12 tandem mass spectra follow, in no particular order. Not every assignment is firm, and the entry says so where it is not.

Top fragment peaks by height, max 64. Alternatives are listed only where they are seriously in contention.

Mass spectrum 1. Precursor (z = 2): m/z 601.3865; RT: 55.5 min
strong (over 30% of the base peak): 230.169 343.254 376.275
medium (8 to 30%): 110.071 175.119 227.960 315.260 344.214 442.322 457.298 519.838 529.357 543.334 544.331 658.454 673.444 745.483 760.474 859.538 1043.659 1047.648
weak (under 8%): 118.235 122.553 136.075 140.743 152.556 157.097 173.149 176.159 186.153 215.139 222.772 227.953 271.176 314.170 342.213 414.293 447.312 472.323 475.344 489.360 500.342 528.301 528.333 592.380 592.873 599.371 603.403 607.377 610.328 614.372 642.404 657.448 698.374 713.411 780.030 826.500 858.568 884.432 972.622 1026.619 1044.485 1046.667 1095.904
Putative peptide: [TMT6plex]-INAANLK[TMT6plex], fair
Annotation: 230.17 = intact tag, 315.26 = a(1), 343.25 = b(1), 376.28 = y(1), 457.30 = b(2), 489.36 = y(2), 500.34 = a(3), 528.33 = b(3), 592.38 = prec-H2O^2+, 592.87 = prec-NH3^2+, 599.37 = b(4), 603.40 = y(3), 713.41 = b(5), 745.48 = y(5), 826.50 = b(6)

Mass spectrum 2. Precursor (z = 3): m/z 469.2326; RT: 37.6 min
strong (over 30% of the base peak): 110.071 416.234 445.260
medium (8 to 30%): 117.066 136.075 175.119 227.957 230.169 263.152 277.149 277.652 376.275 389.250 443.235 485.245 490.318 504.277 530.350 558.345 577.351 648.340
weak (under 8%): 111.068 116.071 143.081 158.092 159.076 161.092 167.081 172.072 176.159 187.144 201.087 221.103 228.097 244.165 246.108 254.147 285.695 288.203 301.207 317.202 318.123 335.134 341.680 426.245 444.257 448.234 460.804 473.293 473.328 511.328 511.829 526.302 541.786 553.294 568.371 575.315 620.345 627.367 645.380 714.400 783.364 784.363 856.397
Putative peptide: [TMT6plex]-ADHAGNYIC[Carbamidomethyl]R, speculative
Annotation: 110.07 = imm(H), 136.08 = imm(Y), 158.09 = y(1)-NH3, 175.12 = y(1), 230.17 = intact tag, 277.15 = b(3)^2+, 301.21 = b(1), 318.12 = y(2)-NH3, 335.13 = GNY internal, 416.23 = b(2), 448.23 = y(3), 553.29 = b(3)

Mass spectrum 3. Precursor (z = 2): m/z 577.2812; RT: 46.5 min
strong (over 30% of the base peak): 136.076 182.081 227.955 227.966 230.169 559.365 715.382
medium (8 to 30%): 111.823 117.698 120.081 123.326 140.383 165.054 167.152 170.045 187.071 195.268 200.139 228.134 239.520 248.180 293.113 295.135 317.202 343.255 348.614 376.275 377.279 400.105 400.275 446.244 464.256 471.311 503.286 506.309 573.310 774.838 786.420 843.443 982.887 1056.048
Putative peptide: no confident match

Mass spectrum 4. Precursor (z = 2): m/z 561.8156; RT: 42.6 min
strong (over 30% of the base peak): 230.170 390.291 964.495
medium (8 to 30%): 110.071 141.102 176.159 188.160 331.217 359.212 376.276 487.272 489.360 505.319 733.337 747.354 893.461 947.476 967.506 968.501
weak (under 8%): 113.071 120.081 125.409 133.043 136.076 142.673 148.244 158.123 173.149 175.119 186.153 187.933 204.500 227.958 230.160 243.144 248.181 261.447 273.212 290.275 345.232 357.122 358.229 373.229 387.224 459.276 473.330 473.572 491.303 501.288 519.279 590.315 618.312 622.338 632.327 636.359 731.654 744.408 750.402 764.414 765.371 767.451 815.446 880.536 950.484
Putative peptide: unknown

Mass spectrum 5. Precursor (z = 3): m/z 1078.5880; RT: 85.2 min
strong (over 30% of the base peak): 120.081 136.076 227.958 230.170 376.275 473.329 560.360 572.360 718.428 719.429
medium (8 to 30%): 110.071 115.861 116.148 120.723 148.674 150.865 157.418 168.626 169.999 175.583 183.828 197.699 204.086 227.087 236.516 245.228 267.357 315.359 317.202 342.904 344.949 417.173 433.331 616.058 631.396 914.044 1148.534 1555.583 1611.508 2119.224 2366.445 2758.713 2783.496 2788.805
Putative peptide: [TMT6plex]-SIAAFPPSFVNGANTNTEIEIISASPK[TMT6plex], good
Bonds covered: 8 of 26
Annotation: 120.08 = imm(F), 230.17 = intact tag, 317.20 = b(1), 376.28 = y(1), 473.33 = y(2), 560.36 = y(3), 572.36 = b(4), 631.40 = y(4), 718.43 = y(5), 719.43 = b(5)

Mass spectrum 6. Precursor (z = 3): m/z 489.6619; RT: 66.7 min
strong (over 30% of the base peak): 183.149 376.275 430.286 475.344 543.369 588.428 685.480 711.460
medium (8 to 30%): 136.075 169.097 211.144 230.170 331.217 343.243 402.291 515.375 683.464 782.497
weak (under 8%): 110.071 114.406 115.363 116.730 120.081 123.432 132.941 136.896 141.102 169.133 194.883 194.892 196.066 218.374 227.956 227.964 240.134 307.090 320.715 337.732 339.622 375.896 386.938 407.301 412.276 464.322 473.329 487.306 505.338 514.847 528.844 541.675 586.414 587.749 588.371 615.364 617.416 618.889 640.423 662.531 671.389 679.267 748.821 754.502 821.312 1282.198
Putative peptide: [TMT6plex]-TVIPAAPLVK[TMT6plex], firm
Bonds covered: 9 of 9
Annotation: 141.10 = PA-CO internal, 169.10 = PA internal, 183.15 = IP-CO internal, 211.14 = IP internal, 230.17 = intact tag, 240.13 = PAA internal, 331.22 = b(1), 343.24 = y(4)^2+, 376.28 = y(1), 402.29 = a(2), 412.28 = b(2)-H2O, 430.29 = b(2), 475.34 = y(2), 515.38 = a(3), 543.37 = b(3), 588.43 = y(3), 640.42 = b(4), 683.46 = a(5), 685.48 = y(4), 711.46 = b(5), 754.50 = a(6), 782.50 = b(6)

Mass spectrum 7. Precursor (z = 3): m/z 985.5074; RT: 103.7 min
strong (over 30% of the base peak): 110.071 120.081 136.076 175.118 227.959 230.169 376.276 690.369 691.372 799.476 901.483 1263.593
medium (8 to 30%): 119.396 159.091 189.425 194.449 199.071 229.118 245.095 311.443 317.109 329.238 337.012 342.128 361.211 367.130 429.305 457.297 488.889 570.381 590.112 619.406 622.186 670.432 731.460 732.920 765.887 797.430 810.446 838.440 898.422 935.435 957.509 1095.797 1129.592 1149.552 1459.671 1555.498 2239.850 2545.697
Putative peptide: [TMT6plex]-AGVLSDEIDLGALAHNAAEQAEEFVR, good
Bonds covered: 7 of 25
Annotation: 110.07 = imm(H), 120.08 = imm(F), 175.12 = y(1), 230.17 = intact tag, 429.31 = a(3), 457.30 = b(3), 570.38 = b(4), 901.48 = b(7), 1129.59 = b(9), 1149.55 = y(10), 1263.59 = y(11)

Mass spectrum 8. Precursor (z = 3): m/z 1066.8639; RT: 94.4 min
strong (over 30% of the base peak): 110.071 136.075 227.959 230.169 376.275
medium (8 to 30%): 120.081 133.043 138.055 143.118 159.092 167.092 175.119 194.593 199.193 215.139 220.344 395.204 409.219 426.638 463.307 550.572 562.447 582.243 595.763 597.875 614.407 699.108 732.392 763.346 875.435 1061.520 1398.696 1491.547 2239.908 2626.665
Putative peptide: no peptide assigned

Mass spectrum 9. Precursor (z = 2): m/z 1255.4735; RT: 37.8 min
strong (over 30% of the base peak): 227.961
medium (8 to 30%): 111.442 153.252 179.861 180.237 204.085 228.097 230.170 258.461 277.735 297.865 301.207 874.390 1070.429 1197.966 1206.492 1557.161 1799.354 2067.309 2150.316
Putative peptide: no peptide assigned

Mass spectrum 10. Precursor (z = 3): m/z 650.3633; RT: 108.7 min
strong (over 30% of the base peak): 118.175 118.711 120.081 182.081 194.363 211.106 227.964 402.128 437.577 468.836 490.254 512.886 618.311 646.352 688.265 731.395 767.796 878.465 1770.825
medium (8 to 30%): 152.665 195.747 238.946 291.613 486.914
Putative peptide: [TMT6plex]-MEQIFLQAIAAEVTR, good
Bonds covered: 5 of 14
Annotation: 120.08 = imm(F), 490.25 = b(2), 618.31 = b(3), 646.35 = y(6), 731.40 = b(4), 878.47 = b(5)

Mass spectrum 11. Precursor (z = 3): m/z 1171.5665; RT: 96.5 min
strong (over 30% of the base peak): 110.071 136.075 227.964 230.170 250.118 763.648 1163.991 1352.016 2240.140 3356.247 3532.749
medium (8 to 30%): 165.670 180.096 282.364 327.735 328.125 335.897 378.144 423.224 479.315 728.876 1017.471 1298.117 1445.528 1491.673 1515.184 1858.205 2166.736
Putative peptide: unidentified

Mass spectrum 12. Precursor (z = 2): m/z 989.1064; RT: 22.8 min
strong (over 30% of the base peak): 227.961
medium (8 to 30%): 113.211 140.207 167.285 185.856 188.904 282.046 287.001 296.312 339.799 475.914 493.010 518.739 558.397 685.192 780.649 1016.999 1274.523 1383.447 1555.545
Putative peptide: not identified

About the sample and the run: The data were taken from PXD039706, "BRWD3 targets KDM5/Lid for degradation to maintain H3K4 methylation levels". The sample under study is from Drosophila melanogaster. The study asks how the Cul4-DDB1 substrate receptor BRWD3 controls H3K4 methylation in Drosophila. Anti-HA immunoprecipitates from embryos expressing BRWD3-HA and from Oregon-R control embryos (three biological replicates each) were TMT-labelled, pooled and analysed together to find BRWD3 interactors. Sample conditions: material: embryos; time: 18-24 h after egg laying; extract: anti-HA immunoprecipitation; mixed conditions: BRWD3-HA IP and Oregon-R control IP, 3 replicates each. The protease used was trypsin. Instrument and fragmentation method: Orbitrap Fusion, HCD.